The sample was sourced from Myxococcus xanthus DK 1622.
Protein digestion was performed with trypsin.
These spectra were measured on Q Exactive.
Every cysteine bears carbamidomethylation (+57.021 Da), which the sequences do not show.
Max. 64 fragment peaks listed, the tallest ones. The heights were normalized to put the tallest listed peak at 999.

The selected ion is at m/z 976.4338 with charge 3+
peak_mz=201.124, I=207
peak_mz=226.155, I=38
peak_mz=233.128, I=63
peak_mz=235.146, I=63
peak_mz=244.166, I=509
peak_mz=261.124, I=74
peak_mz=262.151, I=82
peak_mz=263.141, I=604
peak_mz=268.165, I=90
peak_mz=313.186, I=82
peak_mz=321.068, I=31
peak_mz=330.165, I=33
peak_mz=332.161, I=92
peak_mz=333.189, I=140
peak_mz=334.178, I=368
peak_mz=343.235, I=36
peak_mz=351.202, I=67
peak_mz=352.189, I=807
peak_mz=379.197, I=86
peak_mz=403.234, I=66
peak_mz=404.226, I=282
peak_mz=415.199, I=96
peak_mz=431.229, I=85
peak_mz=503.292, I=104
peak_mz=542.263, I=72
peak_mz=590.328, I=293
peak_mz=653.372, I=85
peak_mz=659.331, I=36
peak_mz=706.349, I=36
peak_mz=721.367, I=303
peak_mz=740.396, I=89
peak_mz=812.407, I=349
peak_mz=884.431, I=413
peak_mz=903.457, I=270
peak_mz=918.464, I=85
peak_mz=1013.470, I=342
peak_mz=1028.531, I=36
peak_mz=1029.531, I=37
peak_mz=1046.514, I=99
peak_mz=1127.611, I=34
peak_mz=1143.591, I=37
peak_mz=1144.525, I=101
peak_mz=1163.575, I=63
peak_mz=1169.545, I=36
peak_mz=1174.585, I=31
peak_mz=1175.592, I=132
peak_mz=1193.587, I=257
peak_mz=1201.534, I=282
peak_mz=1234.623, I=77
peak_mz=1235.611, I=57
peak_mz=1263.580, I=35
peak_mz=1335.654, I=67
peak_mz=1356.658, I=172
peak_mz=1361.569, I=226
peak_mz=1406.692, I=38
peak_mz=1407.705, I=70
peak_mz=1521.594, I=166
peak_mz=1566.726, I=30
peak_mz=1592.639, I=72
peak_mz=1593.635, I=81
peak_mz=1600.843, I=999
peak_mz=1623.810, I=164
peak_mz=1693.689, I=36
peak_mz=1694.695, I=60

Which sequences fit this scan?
{"KYSLFTYPYATACCGMEYMSVAASR": 0.99}

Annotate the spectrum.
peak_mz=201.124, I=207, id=?
peak_mz=226.155, I=38, id=?
peak_mz=233.128, I=63, id=?
peak_mz=235.146, I=63, id=?
peak_mz=244.166, I=509, id=?
peak_mz=261.124, I=74, id=?
peak_mz=262.151, I=82, id=y2
peak_mz=263.141, I=604, id=?
peak_mz=268.165, I=90, id=?
peak_mz=313.186, I=82, id=?
peak_mz=321.068, I=31, id=?
peak_mz=330.165, I=33, id=?
peak_mz=332.161, I=92, id=internal-PYA
peak_mz=333.189, I=140, id=y3
peak_mz=334.178, I=368, id=?
peak_mz=343.235, I=36, id=?
peak_mz=351.202, I=67, id=a3
peak_mz=352.189, I=807, id=?
peak_mz=379.197, I=86, id=b3
peak_mz=403.234, I=66, id=?
peak_mz=404.226, I=282, id=y4
peak_mz=415.199, I=96, id=?
peak_mz=431.229, I=85, id=?
peak_mz=503.292, I=104, id=y5
peak_mz=542.263, I=72, id=?
peak_mz=590.328, I=293, id=y6
peak_mz=653.372, I=85, id=?
peak_mz=659.331, I=36, id=b11-H2O++
peak_mz=706.349, I=36, id=?
peak_mz=721.367, I=303, id=y7
peak_mz=740.396, I=89, id=b6
peak_mz=812.407, I=349, id=?
peak_mz=884.431, I=413, id=y8
peak_mz=903.457, I=270, id=b7
peak_mz=918.464, I=85, id=?
peak_mz=1013.470, I=342, id=y9
peak_mz=1028.531, I=36, id=?
peak_mz=1029.531, I=37, id=?
peak_mz=1046.514, I=99, id=?
peak_mz=1127.611, I=34, id=?
peak_mz=1143.591, I=37, id=?
peak_mz=1144.525, I=101, id=y10
peak_mz=1163.575, I=63, id=b9
peak_mz=1169.545, I=36, id=?
peak_mz=1174.585, I=31, id=?
peak_mz=1175.592, I=132, id=?
peak_mz=1193.587, I=257, id=?
peak_mz=1201.534, I=282, id=y11
peak_mz=1234.623, I=77, id=b10
peak_mz=1235.611, I=57, id=?
peak_mz=1263.580, I=35, id=?
peak_mz=1335.654, I=67, id=b11
peak_mz=1356.658, I=172, id=?
peak_mz=1361.569, I=226, id=y12
peak_mz=1406.692, I=38, id=b12
peak_mz=1407.705, I=70, id=?
peak_mz=1521.594, I=166, id=y13
peak_mz=1566.726, I=30, id=b13
peak_mz=1592.639, I=72, id=y14
peak_mz=1593.635, I=81, id=y14 13C
peak_mz=1600.843, I=999, id=?
peak_mz=1623.810, I=164, id=?
peak_mz=1693.689, I=36, id=y15
peak_mz=1694.695, I=60, id=y15 13C